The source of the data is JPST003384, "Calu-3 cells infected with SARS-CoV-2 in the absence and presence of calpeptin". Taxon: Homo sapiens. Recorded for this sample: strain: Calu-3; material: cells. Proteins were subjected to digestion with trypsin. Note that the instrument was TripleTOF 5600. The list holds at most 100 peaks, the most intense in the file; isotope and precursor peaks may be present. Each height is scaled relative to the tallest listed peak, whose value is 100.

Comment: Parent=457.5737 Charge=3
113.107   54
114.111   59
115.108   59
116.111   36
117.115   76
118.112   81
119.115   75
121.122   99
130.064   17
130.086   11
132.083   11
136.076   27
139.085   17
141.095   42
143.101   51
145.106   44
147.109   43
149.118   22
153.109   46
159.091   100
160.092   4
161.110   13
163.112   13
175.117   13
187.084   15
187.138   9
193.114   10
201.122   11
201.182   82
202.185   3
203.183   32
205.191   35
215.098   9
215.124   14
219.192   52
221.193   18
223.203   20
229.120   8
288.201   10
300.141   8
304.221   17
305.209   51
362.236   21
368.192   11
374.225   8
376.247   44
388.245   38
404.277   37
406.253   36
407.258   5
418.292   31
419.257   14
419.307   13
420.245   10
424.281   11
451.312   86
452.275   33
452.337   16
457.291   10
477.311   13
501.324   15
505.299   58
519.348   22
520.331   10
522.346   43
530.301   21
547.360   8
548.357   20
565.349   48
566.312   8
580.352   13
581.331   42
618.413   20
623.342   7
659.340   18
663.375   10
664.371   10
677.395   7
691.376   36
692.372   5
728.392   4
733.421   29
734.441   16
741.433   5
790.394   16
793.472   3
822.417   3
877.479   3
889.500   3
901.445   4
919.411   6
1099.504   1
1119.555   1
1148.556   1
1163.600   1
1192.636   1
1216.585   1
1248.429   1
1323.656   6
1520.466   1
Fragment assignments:
y1: 175.117
y2: 288.201
y4: 530.301
y5: 659.340
y7: 919.411
b1: 452.275
y3-NH3(2+): 193.114
a1: 424.281
intact tag: 305.209
reporter ion: 113.107
reporter ion: 114.111
reporter ion: 115.108
reporter ion: 116.111
reporter ion: 117.115
reporter ion: 118.112
reporter ion: 119.115
reporter ion: 121.122
What it could be:
1. (+304.21)-FEMEQNLR (prob. 0.90)
Mods: an iTRAQ 8-plex tag on the N-terminus
Calculated monoisotopic mass: 1369.6967 Da
Explained intensity: 30%
Cleavages seen: 5 of 7
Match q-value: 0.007
Protein: Keratin, type I cytoskeletal 9 (KRT9, P35527)
Protein's organism: Homo sapiens
Residues whose order the peaks leave open: E2-M3, Q5-N6